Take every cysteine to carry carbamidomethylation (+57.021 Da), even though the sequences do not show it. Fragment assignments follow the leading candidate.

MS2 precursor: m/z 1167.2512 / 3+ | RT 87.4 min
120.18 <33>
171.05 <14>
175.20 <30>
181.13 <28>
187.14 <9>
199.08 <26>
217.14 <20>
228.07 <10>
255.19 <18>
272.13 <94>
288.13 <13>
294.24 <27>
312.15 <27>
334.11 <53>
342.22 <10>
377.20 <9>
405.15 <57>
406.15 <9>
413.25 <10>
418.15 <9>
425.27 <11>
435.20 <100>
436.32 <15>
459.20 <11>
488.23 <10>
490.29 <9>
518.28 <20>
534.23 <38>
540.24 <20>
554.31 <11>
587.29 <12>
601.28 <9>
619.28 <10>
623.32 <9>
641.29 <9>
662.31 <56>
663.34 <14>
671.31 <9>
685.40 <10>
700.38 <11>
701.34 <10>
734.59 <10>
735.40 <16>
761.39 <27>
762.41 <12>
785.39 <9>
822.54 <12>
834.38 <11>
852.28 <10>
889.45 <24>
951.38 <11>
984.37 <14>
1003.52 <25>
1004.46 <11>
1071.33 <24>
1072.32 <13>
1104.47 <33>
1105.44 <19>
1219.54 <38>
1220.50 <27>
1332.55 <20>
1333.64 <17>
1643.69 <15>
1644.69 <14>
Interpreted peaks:
y1	175.20
y2	272.13
y3	435.20
y4	534.23
y5	662.31
y6	761.39
y7	889.45
y8	1003.52
y9	1104.47
y10	1219.54
y11	1332.55
y14	1643.69
y14++	822.54
b2	187.14
b3	334.11
b4	405.15
b5	518.28
b6	619.28
b9	984.37
b10	1071.33
b13++	685.40
b15++	785.39
y2-NH3	255.19
y3-NH3	418.15
b6-H2O	601.28
b7-H2O	700.38
b16-NH3++ or b16-H2O++	834.38
imm(F)	120.18
b4 isotope	406.15
y3 isotope	436.32
y5 isotope	663.34
y6 isotope	762.41
y8 isotope	1004.46
b10 isotope	1072.32
y9 isotope	1105.44
y10 isotope	1220.50
y11 isotope	1333.64
y14 isotope	1644.69
Sequence: ADFAITVEHSPSNVTDATPTLLDTNQVQVYPR, very high
Calculated monoisotopic mass: 3498.7267 Da
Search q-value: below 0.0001
Protein: Uncharacterized protein (SPN3US_0022, G5DEB5)
Protein positions: 232-263
Neutral mass: 3498.732 Da

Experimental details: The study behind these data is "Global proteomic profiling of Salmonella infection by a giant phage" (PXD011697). The sample comes from Salmonella phage SPN3US. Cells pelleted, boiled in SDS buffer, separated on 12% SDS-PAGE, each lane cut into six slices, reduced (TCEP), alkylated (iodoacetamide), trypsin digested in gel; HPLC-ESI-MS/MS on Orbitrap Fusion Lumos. Sample details: material: cells; medium: M9CA medium with glucose. Protein cleavage by trypsin. For these measurements the instrument was Orbitrap Fusion Lumos. Fragment tolerance: 0.5 m/z.